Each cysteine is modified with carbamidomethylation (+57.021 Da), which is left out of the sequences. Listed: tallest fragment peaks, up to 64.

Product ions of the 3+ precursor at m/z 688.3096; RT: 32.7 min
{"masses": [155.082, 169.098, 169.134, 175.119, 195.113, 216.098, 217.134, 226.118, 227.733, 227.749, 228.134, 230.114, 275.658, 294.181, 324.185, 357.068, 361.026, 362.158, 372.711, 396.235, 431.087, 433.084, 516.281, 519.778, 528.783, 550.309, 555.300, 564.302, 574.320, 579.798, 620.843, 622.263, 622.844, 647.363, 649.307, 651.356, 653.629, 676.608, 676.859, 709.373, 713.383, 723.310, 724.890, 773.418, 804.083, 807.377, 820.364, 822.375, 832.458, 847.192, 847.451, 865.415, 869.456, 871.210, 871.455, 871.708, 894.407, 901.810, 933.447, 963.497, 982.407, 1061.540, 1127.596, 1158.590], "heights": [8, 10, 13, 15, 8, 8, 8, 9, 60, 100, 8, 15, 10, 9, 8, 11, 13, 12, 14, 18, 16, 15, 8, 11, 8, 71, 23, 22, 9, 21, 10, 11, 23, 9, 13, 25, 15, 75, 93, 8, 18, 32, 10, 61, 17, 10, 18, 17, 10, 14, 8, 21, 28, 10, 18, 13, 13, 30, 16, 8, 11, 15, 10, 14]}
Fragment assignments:
b2	230.114
y1	175.119
y8	894.407
y5	649.307
y7	807.377
Hits: {"TQVFSFSEGDASSATNMQR": "highly likely, 90%"}
PTMs: none | Calculated mass: 2061.9062 Da | Error: +0.4 ppm | Bond coverage: 5 of 18 | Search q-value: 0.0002

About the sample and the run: Digest: trypsin. The spectra were recorded with HCD fragmentation.